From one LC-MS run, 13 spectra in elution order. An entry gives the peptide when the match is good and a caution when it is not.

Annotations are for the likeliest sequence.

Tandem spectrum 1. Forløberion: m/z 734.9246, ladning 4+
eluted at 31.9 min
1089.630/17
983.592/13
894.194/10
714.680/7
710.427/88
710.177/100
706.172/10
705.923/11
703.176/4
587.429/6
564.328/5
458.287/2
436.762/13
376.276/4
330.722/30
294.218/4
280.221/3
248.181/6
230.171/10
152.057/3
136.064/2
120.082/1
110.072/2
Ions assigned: y_1 +K[+229.1629] = 376.276; y_3^2+ +QR = 330.722; y_5^2+ +PD = 436.762; b_1 +[+229.1629]-K[+229.1629] = 587.429; b_1^2+ = 294.218; b_5^2+ = 458.287; b_7^2+ +PD = 564.328; b_12-H3PO4^2+ = 983.592; b_14-H3PO4^2+ = 1089.630; precursor-H3PO4^4+ = 710.177; whole tag = 230.171; precursor-H3PO4^4+ isotope = 710.427
First choice: [+229.1629]-K[+229.1629]PSGSPDLWK[+229.1629]LS[+79.9663]PDQRK[+229.1629] as its M+1 isotope
How sure: probable

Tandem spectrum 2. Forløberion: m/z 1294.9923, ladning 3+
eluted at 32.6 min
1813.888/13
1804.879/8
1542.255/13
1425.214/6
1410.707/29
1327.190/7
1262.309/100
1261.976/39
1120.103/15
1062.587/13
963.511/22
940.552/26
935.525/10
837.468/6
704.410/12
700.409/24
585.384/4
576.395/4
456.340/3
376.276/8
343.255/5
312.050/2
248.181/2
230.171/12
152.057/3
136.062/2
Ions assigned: y_1 +K[+229.1629] = 376.276; y_3 +TV = 576.395; y_6 +ETE = 935.525; y_8^2+ +K[+229.1629]D = 704.410; y_10^2+ +K[+229.1629]D = 940.552; y_12^2+ +ED = 1062.587; y_13^2+ +D = 1120.103; y_17^2+ = 1327.190; b_1 +[+229.1629]-I = 343.255; b_2 +L = 456.340; b_3 +E = 585.384; b_4 +D = 700.409; b_5 +H = 837.468; b_7-H3PO4 = 963.511; whole tag = 230.171
First choice: [+229.1629]-ILEDHGS[+79.9663]PAGEIDDEDK[+229.1629]DK[+229.1629]DETETVK[+229.1629] as its M+1 isotope
How sure: secure

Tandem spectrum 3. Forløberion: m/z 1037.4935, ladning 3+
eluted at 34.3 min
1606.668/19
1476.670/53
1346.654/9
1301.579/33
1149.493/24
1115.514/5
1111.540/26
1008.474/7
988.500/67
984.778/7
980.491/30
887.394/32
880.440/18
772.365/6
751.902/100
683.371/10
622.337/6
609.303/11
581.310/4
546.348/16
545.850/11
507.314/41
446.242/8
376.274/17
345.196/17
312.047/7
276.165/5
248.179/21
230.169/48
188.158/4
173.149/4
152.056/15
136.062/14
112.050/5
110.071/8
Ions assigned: y_1 +K[+229.1629] = 376.274; y_2 +M = 507.314; y_3 +D = 622.337; y_6 +QEE = 1008.474; y_7^2+ +K[+229.1629] = 683.371; y_8^2+ +H = 751.902; y_13^2+ = 980.491; y_15^2+ +FD = 1111.540; b_1 +[+229.1629]-D = 345.196; b_2 +T = 446.242; b_3 +Y = 609.303; b_4 +Y = 772.365; b_5 +D = 887.394; b_7 +FD = 1149.493; b_12 = 1606.668; b_18^2+ = 1301.579; a_3 = 581.310; Imm-H = 110.071; whole tag = 230.169
First choice: [+229.1629]-DTYYDFDAEAADHK[+229.1629]QEEDMK[+229.1629] as its M+2 isotope
How sure: secure

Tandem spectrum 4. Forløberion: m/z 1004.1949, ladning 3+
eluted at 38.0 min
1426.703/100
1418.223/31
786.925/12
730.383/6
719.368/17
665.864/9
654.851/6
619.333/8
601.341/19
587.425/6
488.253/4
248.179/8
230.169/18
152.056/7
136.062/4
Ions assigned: y_4 = 488.253; y_5 +L = 601.341; y_6 +E = 730.383; y_9^2+ +ENK[+229.1629] = 665.864; y_11^2+ +LE = 786.925; b_1 +[+229.1629]-K[+229.1629] = 587.425; b_6^2+ = 619.333; b_7^2+ +A = 654.851; b_8^2+ +E = 719.368; b_18^2+ = 1418.223; whole tag = 230.169
First choice: [+229.1629]-K[+229.1629]FEEMNAELEENK[+229.1629]ELAQNR as its M+1 isotope
How sure: uncertain
Could also be: [+229.1629]-K[+229.1629]FEEMNAELEEN[+0.9840]K[+229.1629]ELAQNR (uncertain)

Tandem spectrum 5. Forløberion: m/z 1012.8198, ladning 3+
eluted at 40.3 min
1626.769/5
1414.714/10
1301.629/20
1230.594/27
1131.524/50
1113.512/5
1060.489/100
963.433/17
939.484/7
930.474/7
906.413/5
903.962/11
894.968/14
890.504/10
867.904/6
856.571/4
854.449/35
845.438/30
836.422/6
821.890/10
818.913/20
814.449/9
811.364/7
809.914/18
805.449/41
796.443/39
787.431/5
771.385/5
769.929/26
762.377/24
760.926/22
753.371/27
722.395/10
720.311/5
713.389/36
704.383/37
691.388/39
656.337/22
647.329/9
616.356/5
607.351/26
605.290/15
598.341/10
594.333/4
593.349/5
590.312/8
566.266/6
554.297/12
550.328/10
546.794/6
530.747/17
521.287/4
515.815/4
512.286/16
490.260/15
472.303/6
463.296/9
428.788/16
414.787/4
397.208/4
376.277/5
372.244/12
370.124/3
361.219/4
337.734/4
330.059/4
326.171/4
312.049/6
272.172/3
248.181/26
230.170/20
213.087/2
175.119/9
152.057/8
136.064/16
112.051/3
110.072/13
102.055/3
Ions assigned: y_1 +R = 175.119; y_3 +VS = 361.219; y_4 +E = 490.260; y_5 +D = 605.290; y_6 +D = 720.311; y_8 +SV = 906.413; y_9 +G = 963.433; y_10 +P = 1060.489; y_10^2+ = 530.747; y_11 +A = 1131.524; y_11^2+ = 566.266; y_12 +V = 1230.594; y_13 +A = 1301.629; y_14 +L = 1414.714; b_2^2+ +[+229.1629]-SK[+229.1629] = 337.734; b_5^2+ +S[+79.9663]IS = 521.287; b_10^2+ = 811.364; b_11^2+ +L = 867.904; y_11-H2O = 1113.512; b_3-H3PO4^2+ = 372.244; b_4-H3PO4 = 856.571; b_4-H3PO4^2+ = 428.788; b_5-H3PO4^2+ = 472.303; b_5-H2O^2+ = 512.286; b_6-H3PO4^2+ = 515.815; b_8-H3PO4^2+ = 656.337; b_10-H3PO4^2+ = 762.377; b_11-H3PO4^2+ = 818.913; b_14-H3PO4^2+ = 939.484; internal PD = 213.087; internal PDL = 326.171; internal PDLA = 397.208; Imm-E = 102.055; whole tag = 230.170
First choice: [+229.1629]-SK[+229.1629]S[+79.9663]ISSS[+79.9663]NPDLAVAPGSVDDEVSR as its M+1 isotope
How sure: uncertain
Could also be: [+229.1629]-S[+79.9663]K[+229.1629]SISSS[+79.9663]NPDLAVAPGSVDDEVSR as its M+1 isotope (uncertain)

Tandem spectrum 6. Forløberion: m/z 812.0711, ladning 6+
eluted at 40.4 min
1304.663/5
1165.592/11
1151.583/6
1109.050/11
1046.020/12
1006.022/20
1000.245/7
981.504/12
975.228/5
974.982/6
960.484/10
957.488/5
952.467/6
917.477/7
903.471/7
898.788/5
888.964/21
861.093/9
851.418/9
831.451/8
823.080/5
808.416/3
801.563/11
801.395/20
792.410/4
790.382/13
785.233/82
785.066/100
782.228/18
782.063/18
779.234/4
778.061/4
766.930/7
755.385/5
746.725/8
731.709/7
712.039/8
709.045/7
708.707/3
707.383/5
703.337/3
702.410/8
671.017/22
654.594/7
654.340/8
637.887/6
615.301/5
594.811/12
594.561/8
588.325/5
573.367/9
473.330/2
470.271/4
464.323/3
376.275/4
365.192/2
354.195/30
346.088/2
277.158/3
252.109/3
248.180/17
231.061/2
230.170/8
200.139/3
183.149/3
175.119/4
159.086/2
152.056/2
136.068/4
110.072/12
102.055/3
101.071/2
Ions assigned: y_1 +R = 175.119; y_4 +PTP = 470.271; y_20^2+ = 1151.583; b_7^2+ = 573.367; b_8^2+ +E = 637.887; b_9^2+ +E = 702.410; b_10^2+ +E = 766.930; b_11^2+ +E = 831.451; b_12^2+ +D = 888.964; b_13^2+ +G = 917.477; b_14^2+ +Q = 981.504; b_15^2+ +E = 1046.020; y_7-CH4SO = 707.383; b_17-H3PO4^2+ = 1109.050; b_18-H3PO4^2+ = 1165.592; Imm-Q = 101.071; Imm-E = 102.055; Imm-H = 110.072; whole tag = 230.170
First choice: [+229.1629]-TGSSLLK[+229.1629]EEEEDGQEGS[+79.9663]IHNLPLVTSQRPFYDGPM[+15.9949]PTPR as its M+1 isotope
How sure: uncertain
Could also be: [+229.1629]-TGSSLLK[+229.1629]EEEEDGQEGSIHNLPLVTSQRPFY[+79.9663]DGPM[+15.9949]PTPR as its M+1 isotope (outside chance)

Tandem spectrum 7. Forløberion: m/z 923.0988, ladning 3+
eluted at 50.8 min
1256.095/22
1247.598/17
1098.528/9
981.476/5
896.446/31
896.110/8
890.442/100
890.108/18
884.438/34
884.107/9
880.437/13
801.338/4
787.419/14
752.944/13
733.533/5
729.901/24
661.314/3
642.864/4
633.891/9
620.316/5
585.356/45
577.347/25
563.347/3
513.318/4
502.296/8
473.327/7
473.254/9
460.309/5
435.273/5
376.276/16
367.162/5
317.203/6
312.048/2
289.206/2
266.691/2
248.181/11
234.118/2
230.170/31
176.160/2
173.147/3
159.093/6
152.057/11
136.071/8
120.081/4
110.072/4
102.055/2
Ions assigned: y_1 +K[+229.1629] = 376.276; y_2 +K[+229.1629] = 733.533; y_3^2+ +W = 460.309; y_5^2+ +SY = 585.356; y_6^2+ +D = 642.864; y_8^2+ +SS = 729.901; y_9^2+ +D = 787.419; y_12^2+ +SWD = 981.476; y_14^2+ +FS = 1098.528; b_1 +[+229.1629]-S = 317.203; b_3-H3PO4 = 473.254; b_4-H3PO4 = 620.316; a_1 = 289.206; precursor-H3PO4^3+ = 890.108; Imm-F = 120.081; Imm-W = 159.093; whole tag = 230.170; precursor-H3PO4^3+ isotope = 890.442
First choice: [+229.1629]-SSS[+79.9663]FSSWDDSSDSYWK[+229.1629]K[+229.1629] as its M+1 isotope
How sure: uncertain
Could also be: [+229.1629]-SS[+79.9663]SFSSWDDSSDSYWK[+229.1629]K[+229.1629] as its M+1 isotope (outside chance); [+229.1629]-SSSFS[+79.9663]SWDDSSDSYWK[+229.1629]K[+229.1629] as its M+1 isotope (outside chance)

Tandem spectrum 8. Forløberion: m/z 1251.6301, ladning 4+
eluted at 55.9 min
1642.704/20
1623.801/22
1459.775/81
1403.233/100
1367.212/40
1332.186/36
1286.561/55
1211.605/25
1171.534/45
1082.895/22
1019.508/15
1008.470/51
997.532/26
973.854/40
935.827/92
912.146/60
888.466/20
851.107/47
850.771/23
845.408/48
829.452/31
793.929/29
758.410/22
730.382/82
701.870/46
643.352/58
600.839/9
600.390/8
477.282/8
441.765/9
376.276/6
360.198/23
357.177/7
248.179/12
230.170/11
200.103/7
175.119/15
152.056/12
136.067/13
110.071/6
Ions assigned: y_1 +R = 175.119; y_3 +NA = 360.198; y_6 +PSV = 643.352; y_7 +S = 730.382; y_8 +D = 845.408; y_9 +Y = 1008.470; y_10 +Y = 1171.534; y_11 +D = 1286.561; b_6^2+ = 600.839; b_8^2+ +SD = 701.870; b_9^2+ +L = 758.410; b_10^2+ +A = 793.929; b_11^2+ +A = 829.452; b_18^3+ = 850.771; b_19^2+ +I = 1332.186; b_19^3+ = 888.466; b_20^3+ +A = 912.146; b_21^2+ +A = 1403.233; b_21^3+ = 935.827; b_22^2+ +I = 1459.775; b_25^3+ +AQE = 1082.895; y_7-NH3^2+ = 357.177; internal AQ = 200.103; Imm-H = 110.071; whole tag = 230.170; b_18^3+ isotope = 851.107
First choice: [+229.1629]-K[+229.1629]HEAFESDLAAHQDRVEQIAAIAQELNELDYYDSPSVNAR as its M+2 isotope
How sure: favoured
Could also be: [+229.1629]-K[+229.1629]HEAFESDLAAHQDRVEQIAAIAQELN[+0.9840]ELDYYDSPSVNAR as its M+1 isotope (outside chance); [+229.1629]-K[+229.1629]HEAFESDLAAHQDRVEQIAAIAQ[+0.9840]ELNELDYYDSPSVNAR as its M+1 isotope (outside chance)

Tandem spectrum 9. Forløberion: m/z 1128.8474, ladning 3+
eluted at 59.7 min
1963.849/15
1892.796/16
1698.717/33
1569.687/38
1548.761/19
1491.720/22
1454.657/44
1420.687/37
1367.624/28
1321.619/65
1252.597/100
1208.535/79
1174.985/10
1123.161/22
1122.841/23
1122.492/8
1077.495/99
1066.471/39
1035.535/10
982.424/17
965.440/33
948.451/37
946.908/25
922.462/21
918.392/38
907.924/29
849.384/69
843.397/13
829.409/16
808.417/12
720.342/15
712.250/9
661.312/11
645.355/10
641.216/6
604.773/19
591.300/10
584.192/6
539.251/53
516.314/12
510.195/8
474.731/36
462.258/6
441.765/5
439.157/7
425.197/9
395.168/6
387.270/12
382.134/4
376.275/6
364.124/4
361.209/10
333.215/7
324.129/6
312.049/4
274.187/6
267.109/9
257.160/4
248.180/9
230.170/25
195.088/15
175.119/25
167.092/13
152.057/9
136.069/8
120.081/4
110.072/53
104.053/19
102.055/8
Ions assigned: y_1 +R = 175.119; y_2 +V = 274.187; y_3 +L = 387.270; y_4 +E = 516.314; y_5 +E = 645.355; y_6 +Y = 808.417; y_7 +N = 922.462; y_11 = 1367.624; y_12 +S = 1454.657; y_13 +D = 1569.687; y_14 +E = 1698.717; y_15^2+ +H = 918.392; y_16 +G = 1892.796; y_16^2+ = 946.908; y_17 +A = 1963.849; y_17^2+ = 982.424; b_1 +[+229.1629]-M = 361.209; b_2 +T = 462.258; b_3 +E = 591.300; b_4 +E = 720.342; b_5 +E = 849.384; b_6 +V = 948.451; b_7 +E = 1077.495; b_8 +M = 1208.535; b_9 +L = 1321.619; b_10 +V = 1420.687; b_11 +A = 1491.720; b_13^2+ +GH = 843.397; b_14^2+ +E = 907.924; b_15^2+ +D = 965.440; b_19^2+ = 1174.985; y_2-NH3 = 257.160; a_1 = 333.215; precursor-NH3^3+ = 1122.841; internal GH-CO = 167.092; internal GH = 195.088; internal HE = 267.109; internal GHE = 324.129; internal HED-H2O = 364.124; internal HED = 382.134; internal AGHE = 395.168; internal GHED = 439.157; Imm-E = 102.055; Imm-M = 104.053; Imm-H = 110.072; whole tag = 230.170
First choice: [+229.1629]-MTEEEVEMLVAGHEDSNGC[+58.0055]INYEELVR as its M+1 isotope
How sure: probable

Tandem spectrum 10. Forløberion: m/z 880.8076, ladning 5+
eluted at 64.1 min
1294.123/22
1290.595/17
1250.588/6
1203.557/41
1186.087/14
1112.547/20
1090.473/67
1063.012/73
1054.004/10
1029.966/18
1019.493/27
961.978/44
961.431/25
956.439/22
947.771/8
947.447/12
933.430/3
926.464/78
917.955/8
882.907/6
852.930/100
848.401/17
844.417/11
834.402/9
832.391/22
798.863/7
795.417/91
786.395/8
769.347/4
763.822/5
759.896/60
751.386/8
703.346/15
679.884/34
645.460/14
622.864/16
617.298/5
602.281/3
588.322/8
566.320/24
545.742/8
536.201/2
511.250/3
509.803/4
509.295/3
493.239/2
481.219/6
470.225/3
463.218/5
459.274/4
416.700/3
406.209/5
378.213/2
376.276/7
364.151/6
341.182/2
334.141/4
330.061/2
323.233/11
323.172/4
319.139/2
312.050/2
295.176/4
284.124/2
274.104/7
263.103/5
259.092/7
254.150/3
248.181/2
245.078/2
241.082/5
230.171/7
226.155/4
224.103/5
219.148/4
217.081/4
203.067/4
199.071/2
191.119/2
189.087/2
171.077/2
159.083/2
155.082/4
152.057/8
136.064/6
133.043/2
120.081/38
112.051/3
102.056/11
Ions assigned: y_1 +K[+229.1629] = 376.276; y_3 +LR = 645.460; y_3^2+ = 323.233; y_6^2+ +QED = 509.295; y_7^2+ +N = 566.320; y_8^2+ +L = 622.864; y_9^2+ +N = 679.884; y_19^3+ = 834.402; b_2 +[+229.1629]-TQ = 459.274; b_3 +E = 588.322; b_4 +D = 703.346; b_5 +E = 832.391; b_6 +E = 961.431; b_7 +E = 1090.473; b_8 +I = 1203.557; b_9 +S = 1290.595; y_10-H2O^2+ = 751.386; y_12-H2O^2+ = 844.417; y_13-H2O^2+ = 917.955; internal PGV = 254.150; internal SDA = 274.104; internal DAF = 334.141; internal PGVS = 341.182; internal SEF = 364.151; internal VSEF = 463.218; internal PGVSE = 470.225; Imm-E = 102.056; Imm-F = 120.081; whole tag = 230.171
First choice: [+229.1629]-TQEDEEEISTS[+79.9663]PGVSEFVSDAFDAC[+58.0055]NLNQEDLRK[+229.1629] as its M+1 isotope
How sure: favoured
Could also be: [+229.1629]-TQEDEEEISTSPGVS[+79.9663]EFVSDAFDAC[+58.0055]NLNQEDLRK[+229.1629] as its M+1 isotope (outside chance); [+229.1629]-TQEDEEEISTSPGVSEFVS[+79.9663]DAFDAC[+58.0055]NLNQEDLRK[+229.1629] as its M+1 isotope (outside chance)

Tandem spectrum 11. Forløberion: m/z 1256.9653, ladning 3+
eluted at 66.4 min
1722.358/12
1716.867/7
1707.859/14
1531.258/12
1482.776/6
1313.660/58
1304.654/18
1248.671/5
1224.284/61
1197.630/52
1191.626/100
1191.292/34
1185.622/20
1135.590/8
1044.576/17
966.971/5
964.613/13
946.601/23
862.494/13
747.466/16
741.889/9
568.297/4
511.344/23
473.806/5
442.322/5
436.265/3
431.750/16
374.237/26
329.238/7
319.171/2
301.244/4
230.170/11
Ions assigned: y_3 +SGR = 319.171; y_5 +K[+229.1629]A = 747.466; y_5^2+ = 374.237; y_6 +D = 862.494; y_6^2+ = 431.750; y_9 +SAD = 1135.590; y_9^2+ = 568.297; y_10 +L = 1248.671; y_12 +SF = 1482.776; y_12^2+ = 741.889; y_16^2+ = 966.971; y_23^2+ = 1313.660; b_1 +[+229.1629]-V = 329.238; b_2 +L = 442.322; y_23-H2O^2+ = 1304.654; b_3-H3PO4 = 511.344; b_7-H3PO4 = 1044.576; a_1 = 301.244; whole tag = 230.170
First choice: [+229.1629]-VLS[+79.9663]PLRS[+79.9663]PPLIGSESAYESFLSADDK[+229.1629]ASGR as its M+1 isotope
How sure: uncertain
Could also be: [+229.1629]-VLS[+79.9663]PLRSPPLIGS[+79.9663]ESAYESFLSADDK[+229.1629]ASGR as its M+1 isotope (outside chance); [+229.1629]-VLS[+79.9663]PLRSPPLIGSES[+79.9663]AYESFLSADDK[+229.1629]ASGR as its M+1 isotope (outside chance)

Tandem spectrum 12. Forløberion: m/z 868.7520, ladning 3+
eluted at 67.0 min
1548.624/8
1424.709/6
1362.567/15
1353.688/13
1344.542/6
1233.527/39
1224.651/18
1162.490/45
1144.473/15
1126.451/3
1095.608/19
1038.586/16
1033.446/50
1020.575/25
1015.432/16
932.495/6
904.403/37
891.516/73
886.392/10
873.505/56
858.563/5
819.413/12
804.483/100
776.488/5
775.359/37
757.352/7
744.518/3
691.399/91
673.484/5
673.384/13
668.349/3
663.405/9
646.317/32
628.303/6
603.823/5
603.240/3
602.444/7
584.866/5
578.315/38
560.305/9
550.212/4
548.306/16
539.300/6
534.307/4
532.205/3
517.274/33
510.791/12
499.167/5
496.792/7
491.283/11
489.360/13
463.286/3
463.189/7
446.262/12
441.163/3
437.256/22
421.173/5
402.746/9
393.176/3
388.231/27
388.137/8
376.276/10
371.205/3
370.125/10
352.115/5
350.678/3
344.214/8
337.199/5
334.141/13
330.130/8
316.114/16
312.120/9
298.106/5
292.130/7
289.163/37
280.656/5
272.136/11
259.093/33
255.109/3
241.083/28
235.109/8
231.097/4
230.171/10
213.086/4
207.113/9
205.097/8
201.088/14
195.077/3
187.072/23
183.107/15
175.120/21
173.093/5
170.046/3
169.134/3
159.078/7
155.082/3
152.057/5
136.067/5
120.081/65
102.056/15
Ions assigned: nothing assigned
First choice: none found

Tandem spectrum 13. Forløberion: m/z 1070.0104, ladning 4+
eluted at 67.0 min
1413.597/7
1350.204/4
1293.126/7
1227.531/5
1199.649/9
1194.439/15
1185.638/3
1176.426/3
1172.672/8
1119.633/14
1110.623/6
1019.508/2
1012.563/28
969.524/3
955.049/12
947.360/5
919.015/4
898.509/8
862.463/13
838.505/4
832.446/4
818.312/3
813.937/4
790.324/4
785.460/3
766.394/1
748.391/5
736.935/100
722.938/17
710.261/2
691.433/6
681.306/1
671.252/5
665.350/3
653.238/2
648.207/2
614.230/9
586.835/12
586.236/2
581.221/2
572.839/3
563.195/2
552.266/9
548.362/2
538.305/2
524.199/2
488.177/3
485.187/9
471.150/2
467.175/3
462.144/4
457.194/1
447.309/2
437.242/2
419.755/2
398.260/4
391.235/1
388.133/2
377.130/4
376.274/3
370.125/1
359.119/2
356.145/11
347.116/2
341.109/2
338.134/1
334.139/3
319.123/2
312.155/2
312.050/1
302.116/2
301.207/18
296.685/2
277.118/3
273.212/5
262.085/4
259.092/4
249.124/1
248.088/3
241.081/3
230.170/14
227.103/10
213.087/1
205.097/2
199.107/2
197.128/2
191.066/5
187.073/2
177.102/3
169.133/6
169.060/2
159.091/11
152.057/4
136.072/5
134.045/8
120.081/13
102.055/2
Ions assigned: y_1 +D = 134.045; y_2 +G = 191.066; y_3 +G = 248.088; y_4 +E = 377.130; y_5 +F = 524.199; y_6 +G = 581.221; y_7 +E = 710.261; y_11 = 1194.439; b_1 +[+229.1629]-A = 301.207; b_2 +P = 398.260; b_5 +PPV = 691.433; b_6 +F = 838.505; b_9^2+ +YNK[+229.1629] = 736.935; b_10^2+ +P = 785.460; b_12^2+ +PE = 898.509; b_13^2+ +I = 955.049; b_14^2+ +D = 1012.563; b_16^2+ +IT = 1119.633; y_4-H2O = 359.119; y_11-H2O = 1176.426; b_16-H2O^2+ = 1110.623; a_1 = 273.212; internal PV-CO = 169.133; internal GF-CO = 177.102; internal DA = 187.073; internal PV = 197.128; internal PE-CO = 199.107; internal GF = 205.097; internal DP = 213.087; internal PE = 227.103; internal EE-H2O = 241.081; internal FE-CO = 249.124; internal EE = 259.092; internal FE = 277.118; internal DPV = 312.155; internal EGF = 334.139; internal PEE-H2O = 338.134; internal PEE = 356.145; internal EEE-H2O = 370.125; internal EEE = 388.133; internal PPPV = 391.235; internal PPEI = 437.242; internal PEEE = 485.187; internal WDAD = 488.177; internal PPPVF = 538.305; internal PPEID = 552.266; internal PEEEE = 614.230; internal PPEIDI = 665.350; internal PEEEEG = 671.252; internal PVPEEE = 681.306; Imm-E = 102.055; Imm-F = 120.081; Imm-W = 159.091; whole tag = 230.170
First choice: [+229.1629]-APPPVFYNK[+229.1629]PPEIDITC[+58.0055]WDADPVPEEEEGFEGGD as its M+1 isotope
How sure: probable

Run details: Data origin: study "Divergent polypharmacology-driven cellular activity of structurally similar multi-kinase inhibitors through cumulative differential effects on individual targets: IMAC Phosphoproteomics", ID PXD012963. Biological source: Homo sapiens. The study compares two structurally related multi-kinase inhibitors, foretinib and cabozantinib, in lung cancer cells to explain their different anticancer activity. This dataset holds IMAC phosphoproteomics of H1155 cells treated with either drug or DMSO in duplicate, with all six samples combined in one TMT 6-plex pool and split into fractions. Experimental condition: strain: NCI-H1155; material: cells; health: lung cancer cell line; dose: 1 µM; time: 3 h; extract: IMAC phosphopeptide enrichment; tmt channels: DMSO vehicle, foretinib, cabozantinib (duplicates each). Protein digestion was performed with trypsin. Recorded on Q Exactive.